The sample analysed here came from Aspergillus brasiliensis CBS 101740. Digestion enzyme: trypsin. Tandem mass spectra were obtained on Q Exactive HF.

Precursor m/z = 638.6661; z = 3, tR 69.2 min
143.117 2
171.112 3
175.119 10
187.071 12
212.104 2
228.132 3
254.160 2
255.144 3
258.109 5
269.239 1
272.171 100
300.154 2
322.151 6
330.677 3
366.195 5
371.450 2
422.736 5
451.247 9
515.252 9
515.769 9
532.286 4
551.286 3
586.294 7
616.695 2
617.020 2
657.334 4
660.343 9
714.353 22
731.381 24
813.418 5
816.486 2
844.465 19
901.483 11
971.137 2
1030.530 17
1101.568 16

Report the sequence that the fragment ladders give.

Precursor m/z = 638.6661, charge = 3+, neutral mass = 1912.976 Da.

The y series is read from the C-terminus and starts from water plus a proton (19.018):
y1 175.119: +156.101 = R
y2 272.171: +97.052 = P
y(n) 515.252: +243.081 = a gap consistent with D + Q, or E + N, or G + W
y(n) 586.294: +71.042 = A
y(n) 657.334: +71.040 = A
y(n) 714.353: +57.019 = G
y(n) 813.418: +99.065 = V
Gap from the last y ion to MH+: 1100.57 = an unread stretch

In the b series, reading runs from the N-terminus and begins at a proton (1.007):
b(n) 322.151: +321.144 = an unread stretch
b(n) 532.286: +210.135 = a gap consistent with L/I + P
b(n) 660.343: +128.057 = Q
b(n) 731.381: +71.038 = A
b(n) 844.465: +113.084 = L/I
b(n) 901.483: +57.018 = G
b(n) 1030.530: +129.047 = E
b(n) 1101.568: +71.038 = A

The steps fix (321.144 Da)(210.135 Da)QALGEAVGAA(243.081 Da)PR, where a mass stands for residues that they leave open. Read L as L or I.

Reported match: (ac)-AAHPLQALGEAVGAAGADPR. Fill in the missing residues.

321.144 Da is (ac)-AAH, whose residues add up to 321.144.
210.135 Da is PL, whose residues add up to 210.137.
243.081 Da is GAD, whose residues add up to 243.086.
Its calculated mass is 1912.976 Da, and the precursor gives 1912.976.

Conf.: firm, 99%
Peak assignments:
175.119 → y1
272.171 → y2
515.252 → y5
586.294 → y6
657.334 → y7
714.353 → y8
813.418 → y9
322.151 → b3
532.286 → b5
660.343 → b6
330.677 → b6^2
731.381 → b7
366.195 → b7^2
844.465 → b8
422.736 → b8^2
901.483 → b9
451.247 → b9^2
1030.530 → b10
515.769 → b10^2
1101.568 → b11
551.286 → b11^2
254.160 → y2-18
255.144 → y2-17
143.117 → int(LG-28)
171.112 → int(LG)
187.071 → int(GE)
228.132 → int(AVG)
258.109 → int(GEA)
300.154 → int(LGE)